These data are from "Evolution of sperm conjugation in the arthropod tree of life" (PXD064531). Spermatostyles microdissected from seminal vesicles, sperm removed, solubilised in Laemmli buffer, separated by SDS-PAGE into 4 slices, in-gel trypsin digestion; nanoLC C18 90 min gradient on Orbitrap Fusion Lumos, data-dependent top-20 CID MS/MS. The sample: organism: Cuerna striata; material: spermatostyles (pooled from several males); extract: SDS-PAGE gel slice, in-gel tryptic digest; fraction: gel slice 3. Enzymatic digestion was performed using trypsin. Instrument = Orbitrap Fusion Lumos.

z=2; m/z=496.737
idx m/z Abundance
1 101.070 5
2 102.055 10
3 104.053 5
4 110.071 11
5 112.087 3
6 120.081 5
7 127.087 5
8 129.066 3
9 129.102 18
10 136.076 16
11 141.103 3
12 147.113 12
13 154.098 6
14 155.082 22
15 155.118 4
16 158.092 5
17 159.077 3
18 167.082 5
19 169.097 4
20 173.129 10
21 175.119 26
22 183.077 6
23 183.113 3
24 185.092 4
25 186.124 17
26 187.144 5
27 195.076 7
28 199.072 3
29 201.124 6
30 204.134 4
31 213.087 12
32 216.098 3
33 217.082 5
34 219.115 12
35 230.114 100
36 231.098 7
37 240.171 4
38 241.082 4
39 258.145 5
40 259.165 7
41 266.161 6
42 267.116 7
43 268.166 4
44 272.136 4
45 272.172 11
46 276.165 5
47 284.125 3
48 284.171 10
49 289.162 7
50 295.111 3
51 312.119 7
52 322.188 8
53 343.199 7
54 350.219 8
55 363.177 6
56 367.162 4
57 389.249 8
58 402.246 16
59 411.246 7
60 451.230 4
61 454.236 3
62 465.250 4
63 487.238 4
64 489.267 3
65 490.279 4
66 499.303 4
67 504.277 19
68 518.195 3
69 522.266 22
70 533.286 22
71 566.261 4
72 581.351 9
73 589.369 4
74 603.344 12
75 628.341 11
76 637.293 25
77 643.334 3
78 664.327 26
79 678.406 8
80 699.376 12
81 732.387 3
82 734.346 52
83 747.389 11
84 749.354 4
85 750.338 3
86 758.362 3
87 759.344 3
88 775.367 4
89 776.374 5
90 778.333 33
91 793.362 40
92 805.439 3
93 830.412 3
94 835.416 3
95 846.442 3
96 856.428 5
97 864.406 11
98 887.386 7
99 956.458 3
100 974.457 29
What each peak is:
a1: 101.070
imm E: 102.055
imm M: 104.053
imm R-17: 112.087
y1-17: 158.092
y1: 175.119
b2-17: 183.077
y2-17: 272.136
y2: 289.162
b3-17: 312.119
y3: 402.246
y4: 533.286
y5: 664.327
y6: 793.362
y7: 864.406
Possible identities:
  QAEMMINR 99%
Elemental formula: C39H69N13O13S2; Calculated mass: 991.4579 Da; Intensity explained: 20%; Backbone bonds with an ion: 7 of 7; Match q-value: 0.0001; Protein: Serpin domain-containing protein (g.18495, A0A1B6H0X9); Protein positions: 90-97; Precursor neutral mass: 991.459 Da; Order not shown by the fragments: none
Probably co-isolated: KLESANNEVDTLR (3+, m/z 496.93): y3 389.249, y4 504.277, y5 603.344, y6 732.387